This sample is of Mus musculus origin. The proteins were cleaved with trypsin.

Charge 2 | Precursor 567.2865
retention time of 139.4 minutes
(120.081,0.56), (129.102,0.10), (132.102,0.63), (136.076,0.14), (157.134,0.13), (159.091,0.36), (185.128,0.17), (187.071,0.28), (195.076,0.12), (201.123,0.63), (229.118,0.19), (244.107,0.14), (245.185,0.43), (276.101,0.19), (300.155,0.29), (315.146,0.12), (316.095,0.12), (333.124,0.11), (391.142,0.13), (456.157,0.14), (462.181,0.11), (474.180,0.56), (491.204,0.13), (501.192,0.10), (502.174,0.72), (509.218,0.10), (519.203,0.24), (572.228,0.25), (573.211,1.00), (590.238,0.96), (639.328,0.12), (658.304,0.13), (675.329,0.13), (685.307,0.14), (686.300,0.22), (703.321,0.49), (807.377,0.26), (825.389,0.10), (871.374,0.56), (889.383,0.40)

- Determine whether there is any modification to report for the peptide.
  Yes. The peptide carries the following: oxidation on M2.

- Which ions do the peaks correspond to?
  132.102: y1
245.185: y2
276.101: b2
333.124: b3
519.203: b4
590.238: b5
703.321: b6
889.383: b8
316.095: b3-NH3
501.192: b4-H2O
502.174: b4-NH3
572.228: b5-H2O
573.211: b5-NH3
639.328: b6-CH4SO
685.307: b6-H2O
686.300: b6-NH3
825.389: b8-CH4SO
871.374: b8-H2O
491.204: a4
675.329: a6
157.134: internal-AL-CO
185.128: internal-AL
187.071: internal-AD
201.123: internal-DL-CO
229.118: internal-DL
244.107: internal-GW
300.155: internal-LAD
315.146: internal-GWA
391.142: internal-M(+15.99)GW
462.181: internal-M(+15.99)GWA
159.091: W immonium

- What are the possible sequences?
  QM(+15.99)GWALADLL 0.99

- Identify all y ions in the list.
  y1 and y2.